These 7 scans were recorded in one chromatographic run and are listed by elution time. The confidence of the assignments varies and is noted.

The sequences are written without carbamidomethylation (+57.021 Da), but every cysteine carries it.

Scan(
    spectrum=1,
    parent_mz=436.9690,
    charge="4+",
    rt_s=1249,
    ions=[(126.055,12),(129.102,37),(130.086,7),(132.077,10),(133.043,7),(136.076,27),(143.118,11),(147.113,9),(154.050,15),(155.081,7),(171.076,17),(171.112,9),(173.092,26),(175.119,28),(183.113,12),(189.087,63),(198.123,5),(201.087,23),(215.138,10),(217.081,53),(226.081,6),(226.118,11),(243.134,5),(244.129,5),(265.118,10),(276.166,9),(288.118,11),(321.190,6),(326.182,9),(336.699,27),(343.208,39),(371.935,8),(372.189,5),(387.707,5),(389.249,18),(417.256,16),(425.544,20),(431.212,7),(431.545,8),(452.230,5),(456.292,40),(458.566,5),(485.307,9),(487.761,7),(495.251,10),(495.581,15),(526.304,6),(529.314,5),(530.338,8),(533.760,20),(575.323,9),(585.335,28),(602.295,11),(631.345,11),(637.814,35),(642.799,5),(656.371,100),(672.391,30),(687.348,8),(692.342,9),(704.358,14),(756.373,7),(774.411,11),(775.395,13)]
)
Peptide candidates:
1. NQEVANDRYEHLTR: weak
2. NQQVANDRYEHLTR at M+1: very weak
3. NEQVANDRYEHLTR: very weak
The evidence is split between these peptides.
Ion assignments for the leading candidate: y10^2 637.81, y1 175.12, imm Y 136.08, y10^3 425.54, y3 389.25, y9^2 602.30, y2 276.17, y11^2 687.35, y7^2 487.76, b2-NH3 226.08, y4 526.30, y11^3 458.57

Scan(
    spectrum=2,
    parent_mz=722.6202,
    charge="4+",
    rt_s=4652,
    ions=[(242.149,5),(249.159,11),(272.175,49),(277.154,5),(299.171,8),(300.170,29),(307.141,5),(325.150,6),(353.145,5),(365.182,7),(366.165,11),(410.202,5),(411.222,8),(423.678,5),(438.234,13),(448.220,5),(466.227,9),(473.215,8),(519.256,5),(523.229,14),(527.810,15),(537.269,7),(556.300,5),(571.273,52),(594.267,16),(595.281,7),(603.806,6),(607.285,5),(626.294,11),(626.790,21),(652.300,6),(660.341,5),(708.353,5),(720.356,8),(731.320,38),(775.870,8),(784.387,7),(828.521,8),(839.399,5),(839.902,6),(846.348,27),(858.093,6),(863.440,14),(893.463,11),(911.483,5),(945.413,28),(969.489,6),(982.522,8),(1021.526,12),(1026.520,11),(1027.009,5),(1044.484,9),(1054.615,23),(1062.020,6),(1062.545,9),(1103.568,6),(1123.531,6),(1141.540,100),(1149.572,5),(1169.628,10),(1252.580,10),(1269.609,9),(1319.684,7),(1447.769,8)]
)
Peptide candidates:
1. LWTN[Ammonia-loss]GPIADKLQQGLQPVVDHATCSR: weak
2. LWTNGPIADKLQQ[Ammonia-loss]GLQPVVDHATCSR: very weak
3. LWTNGPIADKLQQGLQ[Ammonia-loss]PVVDHATCSR: very weak
4. LWTNGPIADKLQ[Ammonia-loss]QGLQPVVDHATCSR: very weak
Positional isomers that this scan does not fully resolve.
Ion assignments for the leading candidate: y10 1141.54, y10^2 571.27, a2 272.18, y6 731.32, b2 300.17, y8 945.41, y7 846.35, y11-NH3^2 626.79, y5 594.27, y4 523.23, y24^3 863.44, y11-H2O^2 626.29, y18^2 1026.52, y6^2 366.17, y11-NH3 1252.58, y9 1044.48, y11 1269.61, b10-NH3 1062.55, y8^2 473.22, int PVVD 411.22, y13^2 720.36, y14-NH3^2 775.87, int QGL 299.17, int N[Ammonia-loss]GPI 365.18, y14^2 784.39, y15-NH3^2 839.90, b6 652.30, y10-H2O 1123.53, y19^2 1062.02, y19^3 708.35, y15-H2O^2 839.40, y7^2 423.68, int LQ 242.15, int TN[Ammonia-loss]GP 353.15

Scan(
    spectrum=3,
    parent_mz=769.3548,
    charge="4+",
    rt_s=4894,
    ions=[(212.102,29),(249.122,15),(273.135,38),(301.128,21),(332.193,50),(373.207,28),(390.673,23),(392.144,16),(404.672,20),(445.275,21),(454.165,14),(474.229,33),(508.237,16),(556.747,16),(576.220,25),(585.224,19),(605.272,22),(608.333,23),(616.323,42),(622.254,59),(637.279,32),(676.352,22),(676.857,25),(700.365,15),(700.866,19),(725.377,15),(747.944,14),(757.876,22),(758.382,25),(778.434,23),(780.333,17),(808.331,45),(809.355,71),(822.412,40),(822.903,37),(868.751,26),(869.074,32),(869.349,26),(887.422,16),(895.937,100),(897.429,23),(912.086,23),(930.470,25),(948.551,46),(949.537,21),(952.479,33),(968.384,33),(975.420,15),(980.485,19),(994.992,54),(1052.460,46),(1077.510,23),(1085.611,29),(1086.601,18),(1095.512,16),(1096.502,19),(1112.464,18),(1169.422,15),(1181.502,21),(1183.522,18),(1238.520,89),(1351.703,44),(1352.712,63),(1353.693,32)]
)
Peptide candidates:
1. DSGHGPAWCNSLFEDNAEHGLGLYLGQK at M+2: weak
2. DSGHGPAWCNSLFEDNAEHGLGLYIGQK at M+2: weak
The I/L forms fit the peaks equally well.
Ion assignments for the leading candidate: y16^2 895.94, b7 622.25, y3 332.19, y9 948.55, b8 808.33, y15^2 822.41, y17^2 952.48, b9 968.38, y10 1085.61, b11-H2O^2 576.22, y14^2 iso1 758.38, y5 608.33, y7 778.43, y14^2 757.88, y4 445.28, b8^2 404.67, b11^2 585.22, y13^2 iso1 700.87, y16-NH3^2 887.42, int FED 392.14, y13^2 700.37, b11 1169.42, b5 454.17

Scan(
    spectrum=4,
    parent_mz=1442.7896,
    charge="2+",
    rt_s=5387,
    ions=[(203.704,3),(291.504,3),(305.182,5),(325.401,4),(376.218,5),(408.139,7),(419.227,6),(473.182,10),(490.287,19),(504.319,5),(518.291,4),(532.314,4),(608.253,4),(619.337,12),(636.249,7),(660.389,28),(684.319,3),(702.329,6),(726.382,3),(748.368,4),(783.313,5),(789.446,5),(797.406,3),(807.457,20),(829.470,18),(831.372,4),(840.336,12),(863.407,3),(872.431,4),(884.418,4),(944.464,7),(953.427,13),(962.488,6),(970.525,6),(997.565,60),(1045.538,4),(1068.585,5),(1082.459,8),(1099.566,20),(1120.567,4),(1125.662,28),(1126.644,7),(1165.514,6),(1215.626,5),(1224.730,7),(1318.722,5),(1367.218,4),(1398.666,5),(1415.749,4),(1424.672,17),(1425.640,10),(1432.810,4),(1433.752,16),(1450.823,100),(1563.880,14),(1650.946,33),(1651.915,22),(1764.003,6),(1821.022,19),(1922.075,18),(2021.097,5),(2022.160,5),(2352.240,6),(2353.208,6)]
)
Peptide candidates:
1. FTLGITDDVTGLSLPEVKPAPITAAAGTK at M+1: very strong
Ion assignments: y15 1450.82, y11 997.57, y17 1650.95, y12 1125.66, y19 1821.02, y20 1922.08, y9 829.47, b14 1433.75, y16 1563.88, y7 619.34, b9-H2O 944.46, y13 1224.73, y18 1764.00, b4 419.23, y24 2352.24, b9 962.49, a5 504.32, b27^2 1318.72, b12-H2O 1215.63, y3 305.18, y4 376.22, y22^2 1068.59, y15-H2O 1432.81, b14-H2O 1415.75, b5 532.31, b11 1120.57, y6 518.29, b10-H2O 1045.54, b8 863.41

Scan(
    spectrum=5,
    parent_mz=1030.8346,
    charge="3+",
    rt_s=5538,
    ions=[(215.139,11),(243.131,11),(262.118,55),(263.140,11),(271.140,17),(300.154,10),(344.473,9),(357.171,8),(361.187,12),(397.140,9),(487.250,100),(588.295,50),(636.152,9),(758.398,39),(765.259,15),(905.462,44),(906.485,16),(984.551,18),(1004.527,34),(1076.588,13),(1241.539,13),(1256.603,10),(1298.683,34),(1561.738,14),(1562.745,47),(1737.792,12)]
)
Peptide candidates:
1. FNVVDMNGQHVSEIELSDAVFGITPNEK at M+1: weak
2. FNVVDMN[Deamidated]GQHVSEIELSDAVFGITPNEK: very weak
Deamidation and a 13C precursor both add about 1 Da.
Ion assignments for the leading candidate: y4 487.25, b2 262.12, y5 588.30, y8 905.46, y7 758.40, y9 1004.53, b3 361.19, int IT 215.14, int EI 243.13

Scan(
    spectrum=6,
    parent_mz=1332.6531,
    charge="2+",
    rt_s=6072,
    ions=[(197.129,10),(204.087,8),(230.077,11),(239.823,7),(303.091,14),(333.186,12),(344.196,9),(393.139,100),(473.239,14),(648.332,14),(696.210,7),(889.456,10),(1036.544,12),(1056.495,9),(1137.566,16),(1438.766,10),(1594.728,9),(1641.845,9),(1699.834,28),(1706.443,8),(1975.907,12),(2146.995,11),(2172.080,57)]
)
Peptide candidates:
1. NDYVPVFESSSSTLTFQIVTDSAR at M+1: strong
Ion assignments: b3 393.14, y20 2172.08, y16 1699.83, y6 648.33, int PVFE 473.24, y3 333.19, y9 1036.54, b2 230.08, y13 1438.77, int VP 197.13, int PVF 344.20

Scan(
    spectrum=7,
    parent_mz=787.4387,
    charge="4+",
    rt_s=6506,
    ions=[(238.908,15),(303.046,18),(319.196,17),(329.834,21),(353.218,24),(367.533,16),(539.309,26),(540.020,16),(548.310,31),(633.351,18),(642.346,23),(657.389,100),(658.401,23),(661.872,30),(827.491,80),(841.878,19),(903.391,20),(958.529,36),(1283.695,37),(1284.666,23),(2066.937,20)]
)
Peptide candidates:
1. ELGVKPLATWVAGALAGVEPEVMGLGPIAATK at M+1: weak
Ion assignments: y7 657.39, y9 827.49, y13 1283.70, y10 958.53, b10^2 548.31, b13^2 661.87, b10-H2O^2 539.31, int PIAA 353.22, y13^2 642.35, y13-H2O^2 633.35, y3 319.20

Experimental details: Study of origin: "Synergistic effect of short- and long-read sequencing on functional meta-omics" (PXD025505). Proteins co-extracted from frozen feces (Qiagen AllPrep, APP buffer precipitation); 1 µg run into one SDS gel band, in-gel reduction, alkylation and trypsin digestion; nanoLC-MS/MS with a 120 min gradient on a Q Exactive HF, data-dependent top-10. Experimental condition: organism: human gut metagenome; material: feces; clinical group: healthy; extract: protein fraction from sequential DNA/RNA/protein extraction, in-gel tryptic digest. Protease used: trypsin. Spectra from Q Exactive HF.